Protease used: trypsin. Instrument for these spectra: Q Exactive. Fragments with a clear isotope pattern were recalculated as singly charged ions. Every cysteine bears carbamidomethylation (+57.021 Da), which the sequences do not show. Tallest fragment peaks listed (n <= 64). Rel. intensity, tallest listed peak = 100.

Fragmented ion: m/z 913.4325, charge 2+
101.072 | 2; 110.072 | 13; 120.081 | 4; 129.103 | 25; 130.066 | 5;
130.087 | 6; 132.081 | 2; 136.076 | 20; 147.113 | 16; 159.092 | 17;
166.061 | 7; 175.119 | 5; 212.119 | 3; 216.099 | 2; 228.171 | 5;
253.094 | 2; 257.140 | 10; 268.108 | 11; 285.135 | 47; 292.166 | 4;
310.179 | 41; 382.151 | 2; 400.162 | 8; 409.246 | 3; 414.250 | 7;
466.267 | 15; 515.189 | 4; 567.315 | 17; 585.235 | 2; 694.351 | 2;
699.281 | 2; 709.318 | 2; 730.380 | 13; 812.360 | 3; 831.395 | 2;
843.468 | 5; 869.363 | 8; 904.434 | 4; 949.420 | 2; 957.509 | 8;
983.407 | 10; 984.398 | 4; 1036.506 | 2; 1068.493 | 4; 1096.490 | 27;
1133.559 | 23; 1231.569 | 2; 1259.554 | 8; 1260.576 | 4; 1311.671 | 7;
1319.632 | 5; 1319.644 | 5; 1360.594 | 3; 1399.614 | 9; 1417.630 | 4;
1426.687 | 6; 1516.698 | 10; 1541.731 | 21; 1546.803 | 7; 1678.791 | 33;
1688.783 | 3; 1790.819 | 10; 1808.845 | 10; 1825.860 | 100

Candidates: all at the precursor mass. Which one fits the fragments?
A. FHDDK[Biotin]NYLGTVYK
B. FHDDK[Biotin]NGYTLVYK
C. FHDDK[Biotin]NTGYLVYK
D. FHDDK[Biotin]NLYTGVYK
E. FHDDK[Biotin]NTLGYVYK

Option D, FHDDK[Biotin]NLYTGVYK. b and y ions matched to peaks: 19 for A, 17 for B, 17 for C, 22 for D and 17 for E.

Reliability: 90%
Fragment assignments: 147.113 = y1 | 310.179 = y2 | 409.246 = y3 | 466.267 = y4 | 567.315 = y5 | 730.380 = y6 | 843.468 = y7 | 957.509 = y8 | 1311.671 = y9 | 1541.731 = y11 | 1678.791 = y12 | 285.135 = b2 | 400.162 = b3 | 515.189 = b4 | 869.363 = b5 | 983.407 = b6 | 1096.490 = b7 | 1259.554 = b8 | 1360.594 = b9 | 1417.630 = b10 | 709.318 = b10^2 | 1516.698 = b11 | 129.103 = y1-18 | 130.087 = y1-17 | 292.166 = y2-18 | 382.151 = b3-18 | 1399.614 = b10-18 | 257.140 = a2 | 1068.493 = a7 | 904.434 = p-18^2 | 1825.860 = p | 253.094 = HD internal | 585.235 = DDK[Biotin] internal | 699.281 = DDK[Biotin]N internal | 110.072 = Imm-H | 120.081 = Imm-F | 136.076 = Imm-Y